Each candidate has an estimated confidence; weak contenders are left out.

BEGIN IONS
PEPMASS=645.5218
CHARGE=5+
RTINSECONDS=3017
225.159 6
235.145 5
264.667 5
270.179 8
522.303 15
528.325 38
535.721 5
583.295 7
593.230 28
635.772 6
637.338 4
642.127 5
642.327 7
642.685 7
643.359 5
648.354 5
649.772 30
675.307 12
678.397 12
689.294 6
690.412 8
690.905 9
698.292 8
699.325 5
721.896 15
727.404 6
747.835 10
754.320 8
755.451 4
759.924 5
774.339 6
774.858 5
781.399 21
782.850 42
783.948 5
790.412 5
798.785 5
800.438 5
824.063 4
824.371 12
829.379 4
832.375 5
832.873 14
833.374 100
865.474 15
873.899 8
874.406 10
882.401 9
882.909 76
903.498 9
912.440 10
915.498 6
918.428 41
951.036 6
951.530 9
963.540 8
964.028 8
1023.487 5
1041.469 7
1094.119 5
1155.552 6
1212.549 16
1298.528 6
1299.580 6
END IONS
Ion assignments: 528.325 y(4)+ | 264.667 y(4)++ | 755.451 y(6)+ +QV | 727.404 y(13)++ | 783.948 y(14)++ +L | 865.474 y(15)++ +Y | 963.540 y(17)++ +PV | 642.685 y(17)+++ | 689.294 b(6)+ | 535.721 b(9)++ +HED | 593.230 b(10)++ +D | 1298.528 b(11)+ +L | 649.772 b(11)++ | 698.292 b(12)++ +P | 747.835 b(13)++ +V | 829.379 b(14)++ +Y | 642.127 parent-NH3^5 | 642.327 parent-NH3^5 M+1
Likeliest peptide: RGWDSSHEDDLPVYLARPGTTDQVPRQK
Assignment confidence: highly likely
Precursor mass error: -2.5 ppm
Intensity explained: 25%
Backbone bonds with an ion: 10 of 27
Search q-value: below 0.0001
From protein: Dihydropyrimidinase-like 3 (Dpysl3, E9PWE8)

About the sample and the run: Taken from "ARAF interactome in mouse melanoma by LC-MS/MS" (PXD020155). The sample derives from Mus musculus. Protease: trypsin. Recorded with HCD fragmentation (instrument: Q Exactive HF-X).